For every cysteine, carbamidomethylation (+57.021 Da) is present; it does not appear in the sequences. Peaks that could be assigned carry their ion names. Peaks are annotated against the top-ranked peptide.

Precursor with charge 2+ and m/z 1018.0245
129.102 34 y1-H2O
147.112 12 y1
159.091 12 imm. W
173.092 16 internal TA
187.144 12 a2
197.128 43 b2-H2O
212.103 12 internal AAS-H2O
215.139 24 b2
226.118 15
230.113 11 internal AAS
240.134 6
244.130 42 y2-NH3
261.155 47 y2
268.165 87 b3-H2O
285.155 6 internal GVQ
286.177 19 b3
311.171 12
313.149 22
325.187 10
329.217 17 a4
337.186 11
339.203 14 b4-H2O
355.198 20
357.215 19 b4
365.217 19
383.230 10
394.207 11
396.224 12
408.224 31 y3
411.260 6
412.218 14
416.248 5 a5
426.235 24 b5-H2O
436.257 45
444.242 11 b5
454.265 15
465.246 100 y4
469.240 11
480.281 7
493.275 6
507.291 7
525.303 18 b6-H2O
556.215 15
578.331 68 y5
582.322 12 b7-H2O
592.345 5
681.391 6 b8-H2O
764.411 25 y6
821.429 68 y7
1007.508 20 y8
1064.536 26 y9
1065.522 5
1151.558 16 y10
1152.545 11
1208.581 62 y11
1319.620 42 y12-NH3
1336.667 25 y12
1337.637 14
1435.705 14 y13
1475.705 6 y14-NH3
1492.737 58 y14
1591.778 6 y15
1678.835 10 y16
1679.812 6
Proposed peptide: LTAASVGVQGSGWGWLGFNK
Conf.: confident
Modifications: none
Molecular formula: C94H139N25O26
Calculated mass: 2034.0323 Da
Precursor error: +1.0 ppm
Bond coverage: 18 of 19
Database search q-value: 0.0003
Measured neutral mass: 2034.034 Da

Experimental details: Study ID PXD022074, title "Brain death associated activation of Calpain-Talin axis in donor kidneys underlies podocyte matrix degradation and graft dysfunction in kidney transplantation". Sample organism: Homo sapiens. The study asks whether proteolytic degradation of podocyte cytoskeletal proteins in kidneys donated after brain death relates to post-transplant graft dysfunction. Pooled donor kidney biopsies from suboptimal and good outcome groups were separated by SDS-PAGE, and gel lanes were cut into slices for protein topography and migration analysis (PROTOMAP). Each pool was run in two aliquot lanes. Conditions of this sample: run type: fraction series; material: kidney cortex biopsy, pooled; fraction: gel slice 20. Protease: trypsin. Spectrometer: Q Exactive HF.